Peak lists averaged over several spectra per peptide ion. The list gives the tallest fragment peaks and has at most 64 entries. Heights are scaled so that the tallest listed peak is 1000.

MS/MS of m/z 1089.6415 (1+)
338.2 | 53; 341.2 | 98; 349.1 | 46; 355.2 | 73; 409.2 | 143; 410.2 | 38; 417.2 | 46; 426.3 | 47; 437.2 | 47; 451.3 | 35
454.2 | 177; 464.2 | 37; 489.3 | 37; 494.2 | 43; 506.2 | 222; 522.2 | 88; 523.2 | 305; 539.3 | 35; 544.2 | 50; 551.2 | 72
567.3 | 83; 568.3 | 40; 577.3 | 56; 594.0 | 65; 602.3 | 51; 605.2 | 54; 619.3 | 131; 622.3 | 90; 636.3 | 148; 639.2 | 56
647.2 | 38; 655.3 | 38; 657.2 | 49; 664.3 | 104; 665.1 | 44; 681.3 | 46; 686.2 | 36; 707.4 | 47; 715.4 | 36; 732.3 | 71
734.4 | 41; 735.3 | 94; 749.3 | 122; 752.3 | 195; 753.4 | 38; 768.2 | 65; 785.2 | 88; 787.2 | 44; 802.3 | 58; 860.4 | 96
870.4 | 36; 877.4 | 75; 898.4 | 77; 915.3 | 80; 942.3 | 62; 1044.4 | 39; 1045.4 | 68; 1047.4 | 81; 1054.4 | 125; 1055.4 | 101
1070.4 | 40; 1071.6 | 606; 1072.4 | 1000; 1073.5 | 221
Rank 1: VLQLINAYR
Confidence in the match: secure, 99%
Chemical formula: C50H84N14O13
Theoretical neutral mass: 1088.6342 Da
Intensity explained: 37%
Bond coverage: 5 of 8
From protein: 2-oxoglutarate dehydrogenase E1 component (sucA, P0AFG3)
Organism: Escherichia coli
Assignments: b3 (341.2), y3 (409.2), y3+i (410.2), b4 (454.2), y4-NH3 (506.2), y4 (523.2), b5 (567.3), b5+i (568.3), y5 (636.3), b7-H2O (734.4), y6 (749.3), b7 (752.3), b7+i (753.4), y7-NH3 (860.4), prec-H2O (1071.6)

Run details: Taxonomy: Escherichia coli. Fragmented by CID. Fragments were measured at unit resolution, so match them within 0.5 m/z.